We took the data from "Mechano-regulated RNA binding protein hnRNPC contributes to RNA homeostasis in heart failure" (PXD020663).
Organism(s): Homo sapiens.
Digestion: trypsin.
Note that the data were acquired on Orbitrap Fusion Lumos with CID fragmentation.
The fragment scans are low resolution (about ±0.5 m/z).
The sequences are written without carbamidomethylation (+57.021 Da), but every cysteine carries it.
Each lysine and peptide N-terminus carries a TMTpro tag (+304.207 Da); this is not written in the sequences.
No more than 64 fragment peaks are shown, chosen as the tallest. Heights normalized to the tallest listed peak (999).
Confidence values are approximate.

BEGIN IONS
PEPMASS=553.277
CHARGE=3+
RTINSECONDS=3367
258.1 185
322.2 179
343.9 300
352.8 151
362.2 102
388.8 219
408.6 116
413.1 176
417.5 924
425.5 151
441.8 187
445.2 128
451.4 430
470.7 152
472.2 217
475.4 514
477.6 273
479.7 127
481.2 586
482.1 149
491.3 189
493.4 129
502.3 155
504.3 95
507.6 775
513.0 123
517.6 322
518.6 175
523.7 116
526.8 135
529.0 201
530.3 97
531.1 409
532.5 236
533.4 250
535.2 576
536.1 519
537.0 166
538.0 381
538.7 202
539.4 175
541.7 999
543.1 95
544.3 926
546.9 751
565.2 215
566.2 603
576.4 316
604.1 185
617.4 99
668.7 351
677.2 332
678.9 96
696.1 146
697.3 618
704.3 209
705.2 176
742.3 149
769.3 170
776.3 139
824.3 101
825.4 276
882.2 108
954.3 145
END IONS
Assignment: GITQEQMN(deam)EFR
Confidence: very high
Modified residues: deamidation on N8
Chemical formula: C64[13C]7H113N17[15N]2O24S
Monoisotopic mass: 1656.8102 Da
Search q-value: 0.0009
Source protein: Alpha-actinin-2 (ACTN2, P35609)
Residues: 749-759
Taxon: Homo sapiens
Measured neutral mass: 1656.809 Da
Order taken from the database: G1-I2, Q4-E5
Peak labels: y2 at 322.2, y6^2+ at 413.1, b5^2+ at 417.5, y3 at 451.4, b2 at 475.4, b6^2+ at 481.2, b7-H2O^2+ at 538.0, y8^2+ at 541.7, b7^2+ at 546.9, y4 at 566.2, b3 at 576.4, b9^2+ at 668.7, y5 at 697.3, b10^2+ at 742.3, y6 at 825.4